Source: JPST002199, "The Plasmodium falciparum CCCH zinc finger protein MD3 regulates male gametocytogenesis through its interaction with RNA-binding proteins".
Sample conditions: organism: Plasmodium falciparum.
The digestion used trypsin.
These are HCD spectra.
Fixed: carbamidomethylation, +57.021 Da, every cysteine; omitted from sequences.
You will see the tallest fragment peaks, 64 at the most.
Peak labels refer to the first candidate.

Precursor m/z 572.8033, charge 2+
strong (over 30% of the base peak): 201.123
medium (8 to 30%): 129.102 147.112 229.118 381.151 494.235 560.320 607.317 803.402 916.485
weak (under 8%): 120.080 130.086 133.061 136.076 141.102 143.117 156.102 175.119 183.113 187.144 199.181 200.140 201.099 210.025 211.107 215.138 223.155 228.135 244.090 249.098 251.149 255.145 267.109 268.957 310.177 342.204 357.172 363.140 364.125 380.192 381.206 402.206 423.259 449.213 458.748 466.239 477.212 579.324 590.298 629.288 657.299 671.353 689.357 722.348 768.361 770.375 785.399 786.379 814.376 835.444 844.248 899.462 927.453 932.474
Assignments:
147.112: y1+ +K
310.177: y2+ +Y
423.259: y3+ +I
560.320: y4+ +H
689.357: y5+ +E
803.402: y6+ +N
402.206: y6++
916.485: y7+ +I
458.748: y7++
229.118: b2+ +DI
342.204: b3+ +I
722.348: b6+ +NEH
129.102: y1-H2O+
130.086: y1-NH3+
671.353: y5-H2O+
785.399: y6-H2O+
786.379: y6-NH3+
899.462: y7-NH3+
211.107: b2-H2O+
201.123: a2+
200.140: internal IN-CO
223.155: internal HI-CO
228.135: internal IN
244.090: internal NE
249.098: internal EH-H2O
251.149: internal HI
267.109: internal EH
363.140: internal NEH-H2O
380.192: internal EHI
381.151: internal NEH
494.235: internal INEH
136.076: immonium Y
Rank 1: DIINEHIYK (0.99)
Modifications: none
Formula: C52H81N13O16
Calculated monoisotopic mass: 1143.5924 Da
Share of listed intensity explained: 77%
Bond coverage: 7 of 8
Neutral mass: 1143.592 Da